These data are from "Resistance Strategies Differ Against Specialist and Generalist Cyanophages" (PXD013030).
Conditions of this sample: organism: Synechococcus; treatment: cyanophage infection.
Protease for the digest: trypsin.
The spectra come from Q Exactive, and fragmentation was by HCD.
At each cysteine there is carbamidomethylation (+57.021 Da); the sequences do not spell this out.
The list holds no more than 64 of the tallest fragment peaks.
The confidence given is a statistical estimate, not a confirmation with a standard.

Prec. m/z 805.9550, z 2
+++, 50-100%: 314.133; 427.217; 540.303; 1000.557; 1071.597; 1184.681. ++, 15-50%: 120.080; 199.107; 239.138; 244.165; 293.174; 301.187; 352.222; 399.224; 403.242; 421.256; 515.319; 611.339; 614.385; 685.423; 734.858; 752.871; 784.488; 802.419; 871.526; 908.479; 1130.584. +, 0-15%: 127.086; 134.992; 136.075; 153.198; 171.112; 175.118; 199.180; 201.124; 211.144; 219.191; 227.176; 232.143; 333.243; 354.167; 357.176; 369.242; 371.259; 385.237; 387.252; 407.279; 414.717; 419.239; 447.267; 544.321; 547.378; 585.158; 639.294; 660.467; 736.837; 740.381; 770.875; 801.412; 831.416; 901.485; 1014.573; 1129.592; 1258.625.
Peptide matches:
* [Formyl]-GIDILAESVAVTLGPK (prob. 0.90)
PTMs: formylation on the N-terminus | Elemental formula: C72H123N17O24 | Precursor mass error: +1.7 ppm | Share of listed intensity explained: 64%
Ion assignments: 171.112: a2; 199.107: b2; 199.180: internal-IL-CO; 201.124: internal-VT; 227.176: internal-IL; 244.165: y2; 301.187: y3; 314.133: b3; 399.224: a4; 427.217: b4; 515.319: y5; 540.303: b5; 611.339: b6; 614.385: y6; 685.423: y7; 740.381: b7; 784.488: y8; 871.526: y9; 908.479: b9-H2O; 1000.557: y10; 1071.597: y11; 1184.681: y12